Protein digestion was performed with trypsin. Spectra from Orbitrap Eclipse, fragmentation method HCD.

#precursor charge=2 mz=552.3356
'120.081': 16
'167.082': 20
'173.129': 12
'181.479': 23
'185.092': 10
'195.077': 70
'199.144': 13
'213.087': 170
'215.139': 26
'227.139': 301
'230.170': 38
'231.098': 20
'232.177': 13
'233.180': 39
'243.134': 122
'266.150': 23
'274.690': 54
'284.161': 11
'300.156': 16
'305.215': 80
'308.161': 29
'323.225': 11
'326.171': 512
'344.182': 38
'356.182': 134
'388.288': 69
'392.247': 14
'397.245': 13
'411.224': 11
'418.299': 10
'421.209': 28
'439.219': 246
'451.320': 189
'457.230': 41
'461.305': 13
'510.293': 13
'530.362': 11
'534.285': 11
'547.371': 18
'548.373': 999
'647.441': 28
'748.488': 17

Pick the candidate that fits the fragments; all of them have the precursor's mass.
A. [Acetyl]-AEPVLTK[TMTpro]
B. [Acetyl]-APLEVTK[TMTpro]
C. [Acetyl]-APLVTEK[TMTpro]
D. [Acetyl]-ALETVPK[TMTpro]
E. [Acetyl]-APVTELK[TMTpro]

The answer is D. Tally of matched b and y ions: 2 for A, 1 for B, 1 for C, 7 for D and 2 for E.

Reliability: high
Explained peaks: 451.320 (y1+ +K[TMTpro]), 548.373 (y2+ +P), 647.441 (y3+ +V), 748.488 (y4+ +T), 227.139 (b2+ +[Acetyl]-AL), 356.182 (b3+ +E), 457.230 (b4+ +T), 530.362 (y2-H2O+), 439.219 (b4-H2O+), 199.144 (a2+), 213.087 (internal ET-H2O), 215.139 (internal LE-CO), 231.098 (internal ET), 243.134 (internal LE), 326.171 (internal LET-H2O), 344.182 (internal LET), 305.215 (whole tag)